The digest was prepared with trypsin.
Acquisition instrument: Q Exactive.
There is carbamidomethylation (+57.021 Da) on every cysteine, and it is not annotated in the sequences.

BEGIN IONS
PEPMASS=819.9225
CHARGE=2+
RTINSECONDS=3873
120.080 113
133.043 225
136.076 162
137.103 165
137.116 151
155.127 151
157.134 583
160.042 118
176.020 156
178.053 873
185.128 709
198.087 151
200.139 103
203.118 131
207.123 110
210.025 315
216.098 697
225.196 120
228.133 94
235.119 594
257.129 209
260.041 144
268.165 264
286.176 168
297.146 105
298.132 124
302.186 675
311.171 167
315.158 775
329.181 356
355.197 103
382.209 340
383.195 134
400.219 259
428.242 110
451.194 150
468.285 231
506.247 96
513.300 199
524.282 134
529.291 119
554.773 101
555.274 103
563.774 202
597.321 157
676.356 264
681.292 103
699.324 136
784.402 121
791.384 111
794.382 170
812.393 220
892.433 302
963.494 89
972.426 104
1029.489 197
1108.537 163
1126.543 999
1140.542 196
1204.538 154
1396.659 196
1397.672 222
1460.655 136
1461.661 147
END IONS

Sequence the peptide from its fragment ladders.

The precursor at m/z 819.9225 with charge 2+ has a neutral mass of 1637.830 Da.

y ladder, read from the C-terminal end, beginning with water plus a proton (19.018):
y1 155.127: +136.109 = K(+8.01)
y2 315.158: +160.031 = C(+57.02)
y3 428.242: +113.084 = L/I
y4 529.291: +101.049 = T
y5 676.356: +147.065 = F
y6 791.384: +115.028 = D
y7 892.433: +101.049 = T
y8 1029.489: +137.056 = H
y9 1126.543: +97.054 = P
From the end of the y ladder to the whole peptide (MH+): 512.29 = unidentified residues

The b-ion series, read from the N-terminus, with a start of 1.007 (one proton):
b2 185.128: +184.121 = a gap, perhaps A + L/I
b3 286.176: +101.048 = T
b4 400.219: +114.043 = N
b5 513.300: +113.081 = L/I
b? 963.494: +450.194 = unidentified residues

Combined: <184.121>TNLPHTDFTLCK[+8.0142]. These steps give only the mass of each gap. I and L are not distinguished.

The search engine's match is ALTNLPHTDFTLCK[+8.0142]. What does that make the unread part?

AL accounts for the 184.121 gap (calc. 184.121).
Its calculated mass is 1637.833 Da, and the precursor gives 1637.830.

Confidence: very high, 99%
Peak assignments:
155.127  y1
315.158  y2
428.242  y3
529.291  y4
676.356  y5
791.384  y6
892.433  y7
1029.489  y8
1126.543  y9
563.774  y9^2+
784.402  y13^2+
185.128  b2
286.176  b3
400.219  b4
513.300  b5
963.494  b9
137.116  y1-H2O
297.146  y2-H2O
298.132  y2-NH3
506.247  y8-H2O^2+
1108.537  y9-H2O
554.773  y9-H2O^2+
268.165  b3-H2O
382.209  b4-H2O
383.195  b4-NH3
157.134  a2
198.087  internal-TN-H2O
200.139  internal-NL-CO
207.123  internal-PH-CO
216.098  internal-TN
228.133  internal-NL
235.119  internal-PH
311.171  internal-LTN-H2O
329.181  internal-LTN
451.194  internal-PHTD
120.080  imm F
133.043  imm C(cam)
555.274  y9-H2O^2+ 13C